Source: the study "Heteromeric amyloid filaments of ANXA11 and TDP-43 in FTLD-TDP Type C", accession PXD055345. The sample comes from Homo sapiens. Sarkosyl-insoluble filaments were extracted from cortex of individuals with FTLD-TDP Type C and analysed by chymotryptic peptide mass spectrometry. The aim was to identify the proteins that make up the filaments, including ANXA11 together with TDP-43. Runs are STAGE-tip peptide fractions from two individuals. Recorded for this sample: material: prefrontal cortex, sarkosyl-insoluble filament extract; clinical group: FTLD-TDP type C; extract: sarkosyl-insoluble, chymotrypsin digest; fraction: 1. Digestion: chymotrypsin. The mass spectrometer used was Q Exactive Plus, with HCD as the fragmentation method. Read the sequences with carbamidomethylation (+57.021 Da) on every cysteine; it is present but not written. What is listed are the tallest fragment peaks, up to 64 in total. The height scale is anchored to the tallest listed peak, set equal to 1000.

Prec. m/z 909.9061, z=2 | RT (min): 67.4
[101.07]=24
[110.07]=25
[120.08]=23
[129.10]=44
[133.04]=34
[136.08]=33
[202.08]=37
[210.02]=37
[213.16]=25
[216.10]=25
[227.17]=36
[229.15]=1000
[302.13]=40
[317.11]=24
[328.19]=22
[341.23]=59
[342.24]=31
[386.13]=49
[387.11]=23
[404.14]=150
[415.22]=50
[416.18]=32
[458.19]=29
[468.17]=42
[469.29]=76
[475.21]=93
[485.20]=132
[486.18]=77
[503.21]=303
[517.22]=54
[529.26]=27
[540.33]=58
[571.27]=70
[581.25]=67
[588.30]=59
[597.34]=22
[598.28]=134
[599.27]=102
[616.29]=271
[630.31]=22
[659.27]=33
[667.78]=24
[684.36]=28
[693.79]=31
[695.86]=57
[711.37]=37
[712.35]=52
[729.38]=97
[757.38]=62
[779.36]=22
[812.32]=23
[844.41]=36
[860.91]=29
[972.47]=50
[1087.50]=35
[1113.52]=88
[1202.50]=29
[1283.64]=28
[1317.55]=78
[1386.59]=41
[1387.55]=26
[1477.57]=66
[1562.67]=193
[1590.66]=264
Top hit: RAIQAGCSQDDDCLPL
Posterior probability: 99%
Could also be: none
Modified residues: only the fixed ones; Precursor mass error: -3.3 ppm; Share of listed intensity explained: 46%; Backbone bonds with an ion: 12 of 15; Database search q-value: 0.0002; Source protein: Disks large-associated protein 3 (DLGAP3, O95886); Location: 505-520; Taxon: Homo sapiens
Peak identities:
* 229.15 = y2+
* 1590.66 = b14+
* 1562.67 = a14+
* 729.38 = a7+
* 1317.55 = b12+
* 469.29 = b4+
* 1477.57 = b13+
* 757.38 = b7+
* 341.23 = b3+
* 540.33 = b5+
* 972.47 = b9+
* 844.41 = b8+
* 1087.50 = b10+
* 133.04 = Imm-C(cam)
* 659.27 = b12++
* 342.24 = y3+
* 1202.50 = b11+
* 101.07 = Imm-Q
* 597.34 = b6+